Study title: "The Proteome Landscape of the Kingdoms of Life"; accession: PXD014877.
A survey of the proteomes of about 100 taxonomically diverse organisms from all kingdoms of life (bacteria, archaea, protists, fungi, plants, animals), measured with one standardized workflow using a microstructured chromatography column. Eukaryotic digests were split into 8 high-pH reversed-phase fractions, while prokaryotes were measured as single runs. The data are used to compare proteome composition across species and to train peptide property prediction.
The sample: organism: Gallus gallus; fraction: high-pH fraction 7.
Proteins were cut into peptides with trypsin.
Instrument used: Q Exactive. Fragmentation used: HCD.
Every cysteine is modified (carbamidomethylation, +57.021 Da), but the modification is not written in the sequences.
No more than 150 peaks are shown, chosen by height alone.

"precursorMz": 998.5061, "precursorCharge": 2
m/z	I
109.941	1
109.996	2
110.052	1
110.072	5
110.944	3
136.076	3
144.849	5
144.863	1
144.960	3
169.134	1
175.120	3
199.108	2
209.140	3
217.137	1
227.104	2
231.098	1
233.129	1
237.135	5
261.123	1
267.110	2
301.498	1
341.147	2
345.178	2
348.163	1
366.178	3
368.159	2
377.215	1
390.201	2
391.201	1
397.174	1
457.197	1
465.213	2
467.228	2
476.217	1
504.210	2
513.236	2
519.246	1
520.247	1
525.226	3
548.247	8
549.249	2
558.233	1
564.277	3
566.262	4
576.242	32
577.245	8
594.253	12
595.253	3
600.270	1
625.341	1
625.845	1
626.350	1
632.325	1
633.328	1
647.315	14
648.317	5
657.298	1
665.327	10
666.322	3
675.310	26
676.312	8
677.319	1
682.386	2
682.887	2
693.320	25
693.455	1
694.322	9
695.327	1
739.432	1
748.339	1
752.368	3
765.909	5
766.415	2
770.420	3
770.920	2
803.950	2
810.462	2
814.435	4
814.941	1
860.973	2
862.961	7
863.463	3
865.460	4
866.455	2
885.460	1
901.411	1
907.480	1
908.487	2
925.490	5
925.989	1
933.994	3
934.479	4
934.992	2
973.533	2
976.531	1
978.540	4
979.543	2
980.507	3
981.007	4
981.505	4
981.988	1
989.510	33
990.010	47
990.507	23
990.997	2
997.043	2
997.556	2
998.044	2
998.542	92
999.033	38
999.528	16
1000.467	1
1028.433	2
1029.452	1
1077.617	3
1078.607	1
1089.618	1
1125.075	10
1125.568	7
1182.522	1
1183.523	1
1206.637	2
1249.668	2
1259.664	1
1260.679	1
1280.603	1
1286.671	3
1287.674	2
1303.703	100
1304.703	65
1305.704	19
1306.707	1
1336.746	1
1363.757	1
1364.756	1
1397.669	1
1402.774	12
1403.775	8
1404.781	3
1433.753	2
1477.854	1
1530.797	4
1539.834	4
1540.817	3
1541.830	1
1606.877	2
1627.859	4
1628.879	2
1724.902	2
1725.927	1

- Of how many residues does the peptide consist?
  It contains 17 residues.

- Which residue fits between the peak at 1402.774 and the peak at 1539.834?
  Peak-to-peak difference 137.060; matches histidine (H), residue mass 137.059.

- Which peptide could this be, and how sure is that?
  * EPTEHVPEVILNNFTTR | 99%

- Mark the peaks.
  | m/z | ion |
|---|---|
| 1303.70 | y11+ |
| 1304.70 | y11+ isotope |
| 990.01 | precursor-NH3++ |
| 989.51 | precursor-H2O++ |
| 576.24 | b5-H2O+ |
| 675.31 | b6-H2O+ |
| 693.32 | b6+ |
| 990.51 | precursor-NH3++ isotope |
| 1305.70 | y11+ 2nd isotope |
| 594.25 | b5+ |
| 1402.77 | y12+ |
| 665.33 | a6+ |
| 694.32 | b6+ isotope |
| 577.25 | b5-H2O+ isotope |
| 1403.78 | y12+ isotope |
| 676.31 | b6-H2O+ isotope |
| 110.07 | imm. H |
| 237.14 | int(HV) |
| 925.49 | y16-NH3++ |
| 978.54 | y8+ |
| 865.46 | y7+ |
| 566.26 | a5+ |
| 1539.83 | y13+ |
| 1286.67 | y11-NH3+ |
| 1077.62 | y9+ |
| 595.25 | b5+ isotope |
| 770.42 | y13++ |
| 933.99 | y16++ |
| 1404.78 | y12+ 2nd isotope |
| 564.28 | int(PTEHV) |
| 175.12 | y1+ |
| 752.37 | y6+ |
| 366.18 | int(EHV) |
| 209.14 | int(HV-CO) |
| 267.11 | int(EH) |
| 465.21 | int(PTEH) |
| 979.54 | y8+ isotope |
| 467.23 | int(TEHV) |
| 770.92 | y13++ isotope |
| 1206.64 | y10+ |
| 368.16 | int(TEH) |
| 866.46 | y7+ isotope |
| 1287.67 | y11-NH3+ isotope |
| 199.11 | a2+ |
| 227.10 | b2+ |
| 677.32 | b6-H2O+ 2nd isotope |
| 925.99 | y16-NH3++ isotope |
| 231.10 | int(TE) |
| 457.20 | b4+ |
| 1306.71 | y11+ 3rd isotope |
| 695.33 | b6+ 2nd isotope |
| 901.41 | b8-H2O+ |
| 1000.47 | b9-H2O+ |
| 885.46 | y15++ |
| 377.22 | y3+ |

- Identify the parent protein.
  Ribosome production factor 1 (RPF1, A0A8V0ZMJ4, Gallus gallus), residues 258 to 274.